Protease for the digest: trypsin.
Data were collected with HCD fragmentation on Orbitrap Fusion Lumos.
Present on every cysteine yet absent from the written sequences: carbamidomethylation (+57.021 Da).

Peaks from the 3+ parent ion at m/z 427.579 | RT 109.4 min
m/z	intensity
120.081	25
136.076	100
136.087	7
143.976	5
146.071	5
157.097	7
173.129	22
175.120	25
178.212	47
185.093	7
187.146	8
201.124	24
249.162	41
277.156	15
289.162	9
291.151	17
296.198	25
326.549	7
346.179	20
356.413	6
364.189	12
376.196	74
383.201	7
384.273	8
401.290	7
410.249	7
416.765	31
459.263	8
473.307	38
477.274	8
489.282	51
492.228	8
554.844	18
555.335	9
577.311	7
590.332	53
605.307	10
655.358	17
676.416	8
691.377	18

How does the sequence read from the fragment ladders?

The precursor has m/z 427.579 and charge 3+, which gives a neutral mass of 1279.715 Da.

Stepping through the y ions from the C-terminus, beginning from water plus a proton (19.018):
y1 175.120: +156.102 = R
y2 289.162: +114.042 = N
y3 376.196: +87.034 = S
y4 489.282: +113.086 = L/I
y5 590.332: +101.050 = T
y6 691.377: +101.045 = T
MH+ minus the last y ion: 589.35 = unidentified residues

The b-ion series, read from the N-terminus, with a start of 1.007 (one proton):
b2 277.156: +276.149 = a mass that would fit L/I + Y
b3 364.189: +87.033 = S
b4 477.274: +113.085 = L/I

Joining the ladders at b 477.274 and y 691.377: 113.08 = L/I

Sequence with mass gaps: [gap 276.149]SLLTTLSNR. L is written for L/I.

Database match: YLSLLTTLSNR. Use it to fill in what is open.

YL accounts for the 276.149 gap (calc. 276.147).
Peptide mass: 1279.714 Da (calculated).

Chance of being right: 0.99
Identified fragments: imm Y 136.076; int. LS-CO 173.129; y1 175.120; int. LS 201.124; a2 249.162; b2 277.156; y2 289.162; b3-H2O 346.179; b3 364.189; y3 376.196; b4-H2O 459.263; b4 477.274; y4 489.282; y5 590.332; y6 691.377